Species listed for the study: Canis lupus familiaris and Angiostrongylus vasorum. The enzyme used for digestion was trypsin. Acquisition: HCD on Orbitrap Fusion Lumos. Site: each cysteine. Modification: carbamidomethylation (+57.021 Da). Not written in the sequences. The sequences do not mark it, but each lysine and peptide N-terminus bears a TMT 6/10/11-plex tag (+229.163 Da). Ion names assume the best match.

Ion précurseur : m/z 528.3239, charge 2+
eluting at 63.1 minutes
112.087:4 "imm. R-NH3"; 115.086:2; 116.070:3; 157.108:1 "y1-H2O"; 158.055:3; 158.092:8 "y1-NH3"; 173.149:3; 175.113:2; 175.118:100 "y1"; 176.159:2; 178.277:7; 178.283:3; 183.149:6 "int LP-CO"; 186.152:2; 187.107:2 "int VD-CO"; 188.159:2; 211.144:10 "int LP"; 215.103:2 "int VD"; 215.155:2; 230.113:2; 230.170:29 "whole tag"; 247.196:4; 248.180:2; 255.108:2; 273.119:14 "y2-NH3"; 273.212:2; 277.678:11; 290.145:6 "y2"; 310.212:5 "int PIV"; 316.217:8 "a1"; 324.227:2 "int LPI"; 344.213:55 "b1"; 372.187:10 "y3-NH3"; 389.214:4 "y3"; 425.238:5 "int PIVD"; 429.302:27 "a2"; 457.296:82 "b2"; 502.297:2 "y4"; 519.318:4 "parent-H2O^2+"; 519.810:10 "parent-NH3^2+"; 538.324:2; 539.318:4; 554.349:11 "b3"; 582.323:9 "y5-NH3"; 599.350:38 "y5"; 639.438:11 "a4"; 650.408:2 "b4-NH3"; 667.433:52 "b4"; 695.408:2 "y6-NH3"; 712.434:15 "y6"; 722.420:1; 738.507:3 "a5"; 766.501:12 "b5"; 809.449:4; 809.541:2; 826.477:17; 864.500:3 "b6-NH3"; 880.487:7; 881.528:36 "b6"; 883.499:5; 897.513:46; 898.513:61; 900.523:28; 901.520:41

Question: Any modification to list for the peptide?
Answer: None.

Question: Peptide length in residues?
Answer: It has 7 residues.

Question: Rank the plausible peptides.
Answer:
  NLPIVDR (0.99)

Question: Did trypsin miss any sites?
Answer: No missed sites.

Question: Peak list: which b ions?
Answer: b1, b2, b3, b4, b5 and b6.

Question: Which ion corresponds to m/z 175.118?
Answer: Ion y1 is the peak at m/z 175.118: the last residue (R), charge 1+.

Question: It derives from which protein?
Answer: Prothrombin (F2, A0A8C0SEK6, Canis lupus), residues 541 to 547.